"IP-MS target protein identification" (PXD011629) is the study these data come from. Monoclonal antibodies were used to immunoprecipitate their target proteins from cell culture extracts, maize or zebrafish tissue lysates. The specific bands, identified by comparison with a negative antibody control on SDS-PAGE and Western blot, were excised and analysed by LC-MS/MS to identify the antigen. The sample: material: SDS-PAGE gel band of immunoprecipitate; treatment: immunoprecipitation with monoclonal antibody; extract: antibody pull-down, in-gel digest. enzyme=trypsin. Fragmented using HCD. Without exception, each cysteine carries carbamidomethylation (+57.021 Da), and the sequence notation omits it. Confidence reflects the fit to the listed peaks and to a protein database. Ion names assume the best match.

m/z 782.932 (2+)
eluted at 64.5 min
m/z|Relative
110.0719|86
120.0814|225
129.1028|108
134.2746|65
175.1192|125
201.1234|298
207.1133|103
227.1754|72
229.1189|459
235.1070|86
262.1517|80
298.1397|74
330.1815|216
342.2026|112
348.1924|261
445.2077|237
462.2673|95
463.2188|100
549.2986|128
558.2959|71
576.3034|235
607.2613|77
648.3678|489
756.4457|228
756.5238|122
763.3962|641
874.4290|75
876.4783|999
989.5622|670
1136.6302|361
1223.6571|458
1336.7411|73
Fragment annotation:
ion	m/z
y1	175.1192
y2	262.1517
y4	462.2673
y5	549.2986
y6	648.3678
y7	763.3962
y8	876.4783
y9	989.5622
y10	1136.6302
y11	1223.6571
y12	1336.7411
b2	229.1189
b3	342.2026
b5	576.3034
b5-H2O	558.2959
a2	201.1234
int SF-CO	207.1133
int LL	227.1754
int SF	235.1070
int ISF-H2O	330.1815
int ISF	348.1924
int DISF	463.2188
immonium F	120.0814
Putative peptide: IDISFLLDVSSLSR
Estimated probability: 99%
Calculated monoisotopic mass: 1563.8508 Da | Intensity explained: 86% | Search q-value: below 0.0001 | Taxon: Homo sapiens